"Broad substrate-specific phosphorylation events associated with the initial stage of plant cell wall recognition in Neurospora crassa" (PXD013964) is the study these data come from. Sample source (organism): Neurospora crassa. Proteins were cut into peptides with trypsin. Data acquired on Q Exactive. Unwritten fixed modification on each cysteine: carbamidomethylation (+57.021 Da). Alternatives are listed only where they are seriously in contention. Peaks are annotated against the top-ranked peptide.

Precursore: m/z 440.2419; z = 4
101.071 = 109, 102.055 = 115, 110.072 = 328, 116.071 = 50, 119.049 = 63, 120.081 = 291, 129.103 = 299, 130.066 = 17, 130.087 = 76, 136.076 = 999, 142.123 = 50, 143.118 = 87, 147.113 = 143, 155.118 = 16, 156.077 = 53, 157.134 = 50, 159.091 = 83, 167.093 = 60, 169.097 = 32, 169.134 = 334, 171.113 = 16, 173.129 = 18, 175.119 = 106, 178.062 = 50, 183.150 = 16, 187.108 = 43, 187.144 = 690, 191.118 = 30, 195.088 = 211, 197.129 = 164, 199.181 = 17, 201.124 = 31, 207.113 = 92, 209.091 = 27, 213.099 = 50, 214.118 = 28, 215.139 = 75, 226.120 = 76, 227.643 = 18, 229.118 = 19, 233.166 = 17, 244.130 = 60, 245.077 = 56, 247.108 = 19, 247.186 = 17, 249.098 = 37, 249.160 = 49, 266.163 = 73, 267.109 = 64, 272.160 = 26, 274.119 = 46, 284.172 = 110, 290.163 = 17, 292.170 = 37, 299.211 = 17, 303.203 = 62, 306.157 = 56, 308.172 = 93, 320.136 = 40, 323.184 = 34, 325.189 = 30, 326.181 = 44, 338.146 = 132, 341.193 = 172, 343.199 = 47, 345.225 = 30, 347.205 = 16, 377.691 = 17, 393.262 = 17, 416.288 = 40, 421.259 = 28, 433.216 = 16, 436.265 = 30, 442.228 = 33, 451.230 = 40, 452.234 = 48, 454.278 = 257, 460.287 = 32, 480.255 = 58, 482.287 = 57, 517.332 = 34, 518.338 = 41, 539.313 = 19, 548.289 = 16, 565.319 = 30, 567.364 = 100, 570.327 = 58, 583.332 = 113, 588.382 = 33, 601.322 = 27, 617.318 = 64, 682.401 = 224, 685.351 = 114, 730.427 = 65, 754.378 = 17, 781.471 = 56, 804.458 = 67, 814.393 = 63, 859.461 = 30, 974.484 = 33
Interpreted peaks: {"147.113": "y1 +K", "284.172": "y2 +H", "341.193": "y3 +G", "454.278": "y4 +L", "227.643": "y4²⁺", "567.364": "y5 +L", "730.427": "y6 +Y", "859.461": "y7 +E", "974.484": "y8 +D", "601.322": "y11²⁺ +GGL", "215.139": "b2 +TI", "129.103": "y1-H2O", "130.087": "y1-NH3", "266.163": "y2-H2O", "323.184": "y3-H2O", "436.265": "y4-H2O", "197.129": "b2-H2O", "539.313": "b5-H2O", "187.144": "a2", "214.118": "int. VGG", "308.172": "int. LGH", "343.199": "int. DKV", "421.259": "int. LLGH", "102.055": "imm. E", "110.072": "imm. H", "136.076": "imm. Y"}
Likeliest peptide: TIDKVGGLDEYLLGHK, 99%
Molecular formula: C79H128N20O25; Calculated monoisotopic mass: 1756.9359 Da; Precursor error: +1.4 ppm; Share of listed intensity explained: 49%; Cleavages seen: 10 of 15; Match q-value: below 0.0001; Protein match: Large ribosomal subunit protein bL28m (mrpl24, Q7SC44); Residues: 148-163; Precursor neutral mass: 1756.938 Da; Residues whose order the peaks leave open: T1-I2, D3-V5, G6-L8